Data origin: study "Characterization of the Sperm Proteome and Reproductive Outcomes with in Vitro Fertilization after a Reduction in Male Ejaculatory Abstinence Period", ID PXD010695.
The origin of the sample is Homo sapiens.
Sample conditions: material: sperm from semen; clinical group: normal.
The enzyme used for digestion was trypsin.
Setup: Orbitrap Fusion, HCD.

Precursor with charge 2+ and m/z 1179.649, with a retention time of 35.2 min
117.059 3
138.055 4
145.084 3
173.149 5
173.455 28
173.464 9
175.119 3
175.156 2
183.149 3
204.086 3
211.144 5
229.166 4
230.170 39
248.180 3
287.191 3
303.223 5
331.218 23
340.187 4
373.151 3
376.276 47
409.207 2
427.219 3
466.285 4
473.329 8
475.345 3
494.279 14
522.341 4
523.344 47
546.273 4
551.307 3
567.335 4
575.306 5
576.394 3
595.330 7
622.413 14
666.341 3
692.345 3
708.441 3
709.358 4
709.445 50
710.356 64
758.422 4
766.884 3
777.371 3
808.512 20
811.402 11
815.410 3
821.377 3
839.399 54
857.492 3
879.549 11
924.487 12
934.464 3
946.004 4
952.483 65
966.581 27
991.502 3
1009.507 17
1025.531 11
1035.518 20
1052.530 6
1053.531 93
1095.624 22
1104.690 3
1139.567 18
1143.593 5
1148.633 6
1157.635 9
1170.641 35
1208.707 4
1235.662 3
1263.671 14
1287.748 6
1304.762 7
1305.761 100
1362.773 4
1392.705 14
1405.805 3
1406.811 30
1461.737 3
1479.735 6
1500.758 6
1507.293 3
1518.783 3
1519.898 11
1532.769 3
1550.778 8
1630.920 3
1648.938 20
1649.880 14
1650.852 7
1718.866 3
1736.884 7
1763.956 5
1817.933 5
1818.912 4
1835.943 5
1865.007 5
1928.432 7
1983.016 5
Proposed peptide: [TMT6plex]-TYTDELTPIESAVSVFK[TMT6plex], probability 99%
Chemical formula: C102[13C]8H174N20[15N]2O34
Share of listed intensity explained: 79%
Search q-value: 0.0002
From protein: NADH dehydrogenase [ubiquinone] iron-sulfur protein 3, mitochondrial (NDUFS3, O75489)
Position in protein: 145-161
Observed mass: 2357.283 Da
Assignments:
mz,ion
183.149,internal PI-28
211.144,internal PI
230.170,whole tag
303.223,a1
331.218,b1
340.187,internal PIE
376.276,y1
427.219,internal PIES
466.285,a2
494.279,b2
523.344,y2
567.335,a3
595.330,b3
622.413,y3
692.345,b4-18
709.445,y4
710.356,b4
808.512,y5
811.402,a5
839.399,b5
879.549,y6
924.487,y15-17(2+)
934.464,b6-18
952.483,b6
966.581,y7
1025.531,a7
1035.518,b7-18
1053.531,b7
1095.624,y8
1170.641,p-18(2+)
1208.707,y9
1263.671,b9
1287.748,y10-18
1305.761,y10
1392.705,b10
1406.811,y11
1461.737,b11-18
1479.735,b11
1519.898,y12
1532.769,b12-18
1550.778,b12
1630.920,y13-18
1648.938,y13
1718.866,b14-18
1736.884,b14
1763.956,y14
1817.933,b15-18
1835.943,b15
1865.007,y15
1983.016,b16